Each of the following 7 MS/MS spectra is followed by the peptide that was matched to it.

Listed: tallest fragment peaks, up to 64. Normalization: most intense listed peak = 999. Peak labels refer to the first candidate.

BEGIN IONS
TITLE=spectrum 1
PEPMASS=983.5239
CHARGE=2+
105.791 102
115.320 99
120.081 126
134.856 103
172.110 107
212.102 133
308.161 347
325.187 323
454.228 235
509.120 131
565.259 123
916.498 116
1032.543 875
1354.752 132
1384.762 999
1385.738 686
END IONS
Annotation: 120.081 immonium F; 212.102 b2+; 308.161 b3-NH3+; 325.187 b3+; 454.228 b4+; 565.259 b5-NH3+; 1032.543 y9+; 1384.762 y13+
Peptide call: NPLEQPALAPFSEIIGNR
Probability correct: 0.90
Mods: none | Organism: Trypanosoma brucei | Measured neutral mass: 1965.033 Da

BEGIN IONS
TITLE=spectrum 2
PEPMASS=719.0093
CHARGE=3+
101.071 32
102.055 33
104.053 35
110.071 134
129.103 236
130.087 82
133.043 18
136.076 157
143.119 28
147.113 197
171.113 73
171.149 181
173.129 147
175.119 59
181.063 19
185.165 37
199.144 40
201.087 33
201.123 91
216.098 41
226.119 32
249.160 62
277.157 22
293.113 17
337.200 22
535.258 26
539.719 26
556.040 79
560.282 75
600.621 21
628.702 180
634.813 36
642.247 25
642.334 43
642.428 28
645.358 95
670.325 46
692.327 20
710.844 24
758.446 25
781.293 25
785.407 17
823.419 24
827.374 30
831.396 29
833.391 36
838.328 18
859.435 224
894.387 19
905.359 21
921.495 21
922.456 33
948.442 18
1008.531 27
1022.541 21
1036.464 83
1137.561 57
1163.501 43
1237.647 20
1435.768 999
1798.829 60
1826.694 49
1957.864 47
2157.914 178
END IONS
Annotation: 101.071 immonium Q; 102.055 immonium E; 104.053 immonium M; 110.071 immonium H; 129.103 y1-H2O+; 130.087 y1-NH3+; 136.076 immonium Y; 147.113 y1+; 171.149 a2+; 199.144 b2+; 535.258 y5+; 560.282 y10++; 692.327 b7-H2O+; 859.435 y8+; 1036.464 b10+
Peptide call: VVSTADHPDNPYPQVAEGMK
Probability correct: 0.90
Mods: none | Organism: Trypanosoma brucei | Measured neutral mass: 2154.006 Da

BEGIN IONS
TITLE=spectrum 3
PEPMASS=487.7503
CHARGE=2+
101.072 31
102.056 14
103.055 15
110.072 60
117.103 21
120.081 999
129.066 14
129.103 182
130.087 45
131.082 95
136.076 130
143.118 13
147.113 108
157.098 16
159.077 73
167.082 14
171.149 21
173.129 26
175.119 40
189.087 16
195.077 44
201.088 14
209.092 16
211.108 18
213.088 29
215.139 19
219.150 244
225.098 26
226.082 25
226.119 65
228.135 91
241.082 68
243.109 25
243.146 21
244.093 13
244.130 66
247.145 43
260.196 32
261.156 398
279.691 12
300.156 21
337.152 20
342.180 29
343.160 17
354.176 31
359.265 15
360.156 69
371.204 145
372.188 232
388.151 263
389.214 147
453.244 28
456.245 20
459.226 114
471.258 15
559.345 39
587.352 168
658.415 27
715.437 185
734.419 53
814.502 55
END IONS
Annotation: 101.072 immonium Q; 102.056 immonium E; 120.081 immonium F; 129.103 y1-H2O+; 130.087 y1-NH3+; 147.113 y1+; 213.088 a2+; 219.150 internal-FV-CO; 228.135 internal-VQ; 241.082 b2+; 243.109 internal-QN; 243.146 y2-H2O+; 244.130 y2-NH3+; 247.145 internal-FV; 261.156 y2+; 342.180 internal-VQN; 360.156 a3+; 371.204 y3-H2O+; 372.188 y3-NH3+; 388.151 b3+; 389.214 y3+; 471.258 y4-NH3+; 587.352 y5+; 734.419 y6+
Peptide call: [-17.0265]-QEFVVQNK
Probability correct: 0.99
Mods: cyclisation to pyroglutamate on the N-terminus | Organism: Trypanosoma brucei | Measured neutral mass: 973.486 Da

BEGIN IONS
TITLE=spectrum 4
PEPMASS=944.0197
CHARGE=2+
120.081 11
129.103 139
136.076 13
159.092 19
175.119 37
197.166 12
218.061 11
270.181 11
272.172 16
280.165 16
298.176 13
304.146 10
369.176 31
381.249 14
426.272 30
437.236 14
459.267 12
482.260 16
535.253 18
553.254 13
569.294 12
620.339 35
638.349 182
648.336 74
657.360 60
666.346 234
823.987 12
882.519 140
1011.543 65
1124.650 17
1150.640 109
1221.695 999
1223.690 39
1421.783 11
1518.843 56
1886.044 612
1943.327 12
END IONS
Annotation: 175.119 y1+; 270.181 internal-VAV; 280.165 internal-PSI-H2O; 298.176 internal-PSI; 369.176 b3+; 426.272 internal-KPSI; 459.267 y4+; 535.253 b5-H2O+; 553.254 b5+; 638.349 a6+; 648.336 b6-H2O+; 666.346 b6+; 823.987 y16++; 882.519 y9+; 1011.543 y10+; 1124.650 y11+; 1221.695 y12+; 1421.783 y14+; 1518.843 y15+
Peptide call: [-17.0265]-QEKPSIPIEGPVAVQGVR
Probability correct: 0.99
Mods: cyclisation to pyroglutamate on the N-terminus | Organism: Trypanosoma brucei | Measured neutral mass: 1886.025 Da

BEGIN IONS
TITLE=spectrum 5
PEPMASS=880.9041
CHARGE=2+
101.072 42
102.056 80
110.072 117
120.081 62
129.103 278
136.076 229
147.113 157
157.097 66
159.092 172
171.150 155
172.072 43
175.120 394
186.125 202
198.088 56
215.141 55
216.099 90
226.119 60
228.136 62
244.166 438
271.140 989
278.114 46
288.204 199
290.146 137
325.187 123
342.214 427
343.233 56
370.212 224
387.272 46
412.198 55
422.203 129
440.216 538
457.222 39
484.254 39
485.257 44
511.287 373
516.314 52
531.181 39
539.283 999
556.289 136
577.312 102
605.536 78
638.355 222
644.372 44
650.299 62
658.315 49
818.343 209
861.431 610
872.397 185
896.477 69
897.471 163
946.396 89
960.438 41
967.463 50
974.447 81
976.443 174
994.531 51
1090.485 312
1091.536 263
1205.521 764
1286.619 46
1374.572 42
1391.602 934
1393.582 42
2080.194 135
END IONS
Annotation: 101.072 immonium Q; 102.056 immonium E; 129.103 a2+; 157.097 b2+; 159.092 immonium W; 172.072 internal-GN; 175.120 y1+; 271.140 b3+; 288.204 y2+; 342.214 a4+; 370.212 b4+; 387.272 y3+; 457.222 internal-GNVW; 516.314 y4+; 531.181 internal-WDND; 556.289 b5+; 644.372 y5+; 861.431 y7+; 872.397 precursor-NH3++; 976.443 y8+; 1090.485 y9+; 1205.521 y10+; 1374.572 y11-NH3+; 1391.602 y11+
Peptide call: VGNVWDNDGC[+57.0215]QEVIR
Probability correct: 0.99
Mods: carbamidomethylation on C10 | Measured neutral mass: 1759.794 Da

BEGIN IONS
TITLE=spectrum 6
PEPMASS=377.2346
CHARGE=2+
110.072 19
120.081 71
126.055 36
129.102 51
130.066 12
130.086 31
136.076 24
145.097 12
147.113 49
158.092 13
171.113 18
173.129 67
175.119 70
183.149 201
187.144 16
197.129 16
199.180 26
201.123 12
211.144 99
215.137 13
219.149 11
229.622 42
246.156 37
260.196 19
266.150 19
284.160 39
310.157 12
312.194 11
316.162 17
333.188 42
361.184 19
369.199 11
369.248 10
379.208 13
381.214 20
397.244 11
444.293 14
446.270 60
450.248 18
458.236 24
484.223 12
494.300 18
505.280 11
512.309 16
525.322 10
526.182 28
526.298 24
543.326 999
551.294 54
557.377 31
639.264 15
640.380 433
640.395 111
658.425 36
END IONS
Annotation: 158.092 y1-NH3+; 175.119 y1+; 183.149 a2+; 187.144 internal-LT-CO; 197.129 internal-LT-H2O; 211.144 b2+; 215.137 internal-LT; 312.194 internal-PLT; 316.162 y3-NH3+; 333.188 y3+; 446.270 y4+; 526.298 y5-NH3+; 543.326 y5+; 640.380 y6+
Peptide call: LPPLTGR
Probability correct: 0.99
Mods: none | Organism: Trypanosoma brucei | Measured neutral mass: 752.455 Da

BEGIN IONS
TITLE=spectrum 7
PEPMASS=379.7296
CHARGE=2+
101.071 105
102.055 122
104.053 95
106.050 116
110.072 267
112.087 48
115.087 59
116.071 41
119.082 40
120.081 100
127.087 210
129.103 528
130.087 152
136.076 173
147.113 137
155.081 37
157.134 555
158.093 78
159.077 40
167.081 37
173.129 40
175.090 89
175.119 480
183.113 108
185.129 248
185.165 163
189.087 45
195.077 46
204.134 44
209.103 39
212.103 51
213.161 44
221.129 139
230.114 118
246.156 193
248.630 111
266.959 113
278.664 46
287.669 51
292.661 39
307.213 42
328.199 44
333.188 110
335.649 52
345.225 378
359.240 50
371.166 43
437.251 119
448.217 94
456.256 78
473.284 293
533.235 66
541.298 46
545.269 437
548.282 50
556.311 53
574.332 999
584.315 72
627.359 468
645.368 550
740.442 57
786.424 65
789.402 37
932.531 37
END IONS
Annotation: 101.071 immonium Q; 112.087 immonium R-NH3; 157.134 a2+; 158.093 y1-NH3+; 175.119 y1+; 185.129 b2+; 212.103 internal-TQ-H2O; 230.114 internal-TQ; 246.156 y2+; 278.664 y5-H2O++; 287.669 y5++; 328.199 y3-NH3+; 345.225 y3+; 456.256 y4-NH3+; 473.284 y4+; 574.332 y5+; 627.359 y6-H2O+; 645.368 y6+
Peptide call: LATQVAR
Probability correct: 0.99
Mods: none | Organism: Trypanosoma brucei | Measured neutral mass: 757.445 Da

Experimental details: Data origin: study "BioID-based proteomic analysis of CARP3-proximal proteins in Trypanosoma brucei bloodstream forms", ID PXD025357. The sample was obtained from Trypanosoma brucei. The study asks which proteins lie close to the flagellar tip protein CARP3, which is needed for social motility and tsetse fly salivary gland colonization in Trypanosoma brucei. Digestion of the proteins employed trypsin. Acquired on Q Exactive. The software merged each recognised isotope cluster into one peak at charge 1.